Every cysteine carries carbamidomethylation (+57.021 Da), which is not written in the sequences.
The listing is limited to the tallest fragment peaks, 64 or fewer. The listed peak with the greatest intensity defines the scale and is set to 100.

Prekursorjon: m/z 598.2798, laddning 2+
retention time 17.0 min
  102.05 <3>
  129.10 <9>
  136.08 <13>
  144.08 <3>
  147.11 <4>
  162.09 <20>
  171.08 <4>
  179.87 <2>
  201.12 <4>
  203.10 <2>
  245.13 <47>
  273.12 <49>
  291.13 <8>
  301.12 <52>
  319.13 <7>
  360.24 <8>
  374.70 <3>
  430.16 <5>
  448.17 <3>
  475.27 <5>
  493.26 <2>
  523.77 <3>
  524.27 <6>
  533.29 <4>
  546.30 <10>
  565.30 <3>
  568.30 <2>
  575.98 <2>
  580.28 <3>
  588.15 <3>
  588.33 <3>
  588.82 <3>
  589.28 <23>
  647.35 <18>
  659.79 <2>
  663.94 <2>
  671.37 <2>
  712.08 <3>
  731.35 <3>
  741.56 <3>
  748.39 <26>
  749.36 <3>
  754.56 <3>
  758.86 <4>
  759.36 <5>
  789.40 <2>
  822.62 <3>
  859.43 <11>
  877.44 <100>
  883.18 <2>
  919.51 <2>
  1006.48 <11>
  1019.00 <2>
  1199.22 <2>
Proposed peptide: (+42.01)-FEETTADGRK
Est. probability: 99%
Alternatives: none found
PTMs: acetylation on the N-terminus; Share of listed intensity explained: 62%; Cleavages seen: 8 of 9
Identified fragments:
  102.05 <3> = imm(E)
  129.10 <9> = y1-H2O
  136.08 <13> = unassigned
  144.08 <3> = unassigned
  147.11 <4> = y1
  162.09 <20> = a1
  171.08 <4> = unassigned
  179.87 <2> = unassigned
  201.12 <4> = unassigned
  203.10 <2> = internal TT
  245.13 <47> = unassigned
  273.12 <49> = unassigned
  291.13 <8> = a2
  301.12 <52> = b2-H2O
  319.13 <7> = b2
  360.24 <8> = y3
  374.70 <3> = y7(2+)
  430.16 <5> = b3-H2O
  448.17 <3> = b3
  475.27 <5> = y4
  493.26 <2> = unassigned
  523.77 <3> = unassigned
  524.27 <6> = unassigned
  533.29 <4> = unassigned
  546.30 <10> = y5
  565.30 <3> = unassigned
  568.30 <2> = unassigned
  575.98 <2> = unassigned
  580.28 <3> = unassigned
  588.15 <3> = unassigned
  588.33 <3> = unassigned
  588.82 <3> = unassigned
  589.28 <23> = precursor-H2O(2+)
  647.35 <18> = y6
  659.79 <2> = unassigned
  663.94 <2> = unassigned
  671.37 <2> = unassigned
  712.08 <3> = unassigned
  731.35 <3> = unassigned
  741.56 <3> = unassigned
  748.39 <26> = y7
  749.36 <3> = unassigned
  754.56 <3> = unassigned
  758.86 <4> = unassigned
  759.36 <5> = unassigned
  789.40 <2> = unassigned
  822.62 <3> = unassigned
  859.43 <11> = y8-H2O
  877.44 <100> = y8
  883.18 <2> = unassigned
  919.51 <2> = unassigned
  1006.48 <11> = y9
  1019.00 <2> = unassigned
  1199.22 <2> = unassigned

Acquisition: The specimen is from Homo sapiens. Protease: trypsin. The fragments were produced by HCD.